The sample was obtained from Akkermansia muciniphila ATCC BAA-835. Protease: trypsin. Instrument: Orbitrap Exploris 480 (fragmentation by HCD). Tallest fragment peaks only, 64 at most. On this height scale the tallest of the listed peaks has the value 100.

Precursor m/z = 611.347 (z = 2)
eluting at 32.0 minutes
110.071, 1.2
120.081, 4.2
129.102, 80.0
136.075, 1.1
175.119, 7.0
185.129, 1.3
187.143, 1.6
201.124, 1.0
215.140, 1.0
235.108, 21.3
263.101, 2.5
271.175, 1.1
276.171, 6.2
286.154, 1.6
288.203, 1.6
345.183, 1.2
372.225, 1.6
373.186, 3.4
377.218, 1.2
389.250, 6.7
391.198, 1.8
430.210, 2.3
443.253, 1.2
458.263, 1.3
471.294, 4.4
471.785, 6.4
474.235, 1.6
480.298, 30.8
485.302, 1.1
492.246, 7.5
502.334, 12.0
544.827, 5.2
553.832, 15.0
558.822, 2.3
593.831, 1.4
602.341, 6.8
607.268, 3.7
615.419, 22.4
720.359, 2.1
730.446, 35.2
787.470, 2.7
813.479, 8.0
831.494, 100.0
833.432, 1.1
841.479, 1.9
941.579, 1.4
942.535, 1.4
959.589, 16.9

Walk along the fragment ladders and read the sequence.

The precursor at m/z 611.347 with charge 2+ has a neutral mass of 1220.679 Da.

y series, C-terminal residue first, counted from water plus a proton (19.018):
y1 175.119: +156.101 = R
y2 288.203: +113.084 = L/I
y3 389.250: +101.047 = T
y4 502.334: +113.084 = L/I
y5 615.419: +113.085 = L/I
y6 730.446: +115.027 = D
y7 831.494: +101.048 = T
y8 959.589: +128.095 = K
The gap from the last y ion to the whole peptide (MH+) is 262.10, which corresponds to possibly D + F, or M + M

b series, read from the N-terminus, starting from a proton (1.007):
b2 263.101: +262.094 = possibly D + F, or M + M
b3 391.198: +128.097 = K
b4 492.246: +101.048 = T
b5 607.268: +115.022 = D
b6 720.359: +113.091 = L/I

Partial sequence: (262.094 Da)KTDLLTLR. L stands for leucine or isoleucine, which have the same mass.

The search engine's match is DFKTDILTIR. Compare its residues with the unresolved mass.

DF weighs 262.095, for the gap of 262.094.
Peptide mass: 1220.676 Da (calculated).

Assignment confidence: very strong, 99%
Annotation: imm(F) = 120.08; y1 = 175.12; int(LT-28) = 187.14; int(LT) = 215.14; a2 = 235.11; b2 = 263.10; y2-17 = 271.18; int(FK) = 276.17; y2 = 288.20; y3-17 = 372.23; b3-18 = 373.19; int(FKT) = 377.22; y3 = 389.25; b3 = 391.20; int(TDIL) = 443.25; int(KTDI) = 458.26; y8-18(2+) = 471.29; y8-17(2+) = 471.79; b4-18 = 474.24; y8(2+) = 480.30; b4 = 492.25; y4 = 502.33; y9-18(2+) = 544.83; y9(2+) = 553.83; precursor-18(2+) = 602.34; b5 = 607.27; y5 = 615.42; b6 = 720.36; y6 = 730.45; y7-18 = 813.48; y7 = 831.49; y8-18 = 941.58; y8 = 959.59